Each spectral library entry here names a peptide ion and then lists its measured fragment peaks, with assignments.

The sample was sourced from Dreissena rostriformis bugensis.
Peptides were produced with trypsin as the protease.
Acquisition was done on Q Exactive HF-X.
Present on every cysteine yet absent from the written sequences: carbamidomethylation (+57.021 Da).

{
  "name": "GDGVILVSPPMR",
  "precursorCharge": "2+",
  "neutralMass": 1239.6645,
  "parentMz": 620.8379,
  "ms2": [[101.071, 3093], [102.055, 1152], [104.053, 1185, "immonium M"], [110.072, 3516], [115.087, 1094], [120.081, 9048], [129.066, 2329], [129.102, 8247], [130.086, 1388], [133.043, 1716], [136.076, 5479], [147.113, 2698], [159.092, 1396], [159.113, 1797], [171.077, 1252], [173.129, 2240], [175.119, 5288, "y1+"], [197.129, 1882], [199.071, 1229], [199.181, 1332], [201.123, 2072], [210.025, 1231], [212.103, 2046], [213.656, 1411], [215.139, 1177], [216.099, 1215], [217.134, 1356], [227.176, 1796], [230.077, 3076, "b3+"], [230.114, 1140], [233.129, 1231], [240.098, 5439], [242.151, 1422], [258.110, 2360], [258.145, 1903], [261.125, 1136], [267.149, 1530], [283.140, 6274], [298.140, 1200], [301.151, 3721, "a4+"], [329.145, 4246, "b4+"], [369.141, 1222], [389.215, 1802], [414.236, 1155, "a5+"], [438.163, 1649], [442.228, 1648, "b5+"], [456.173, 1676], [483.238, 1906, "y4-NH3+"], [490.263, 3220], [500.266, 4355, "y4+"], [537.230, 1377], [556.311, 1248], [587.297, 8403, "y5+"], [603.343, 2245], [613.329, 1404], [686.366, 7212, "y6+"], [732.387, 3535], [752.367, 1140], [786.423, 1510], [799.450, 10000, "y7+"], [843.416, 2754], [860.442, 1818], [912.536, 8784, "y8+"], [973.510, 1172]]
}
ID confidence: 99%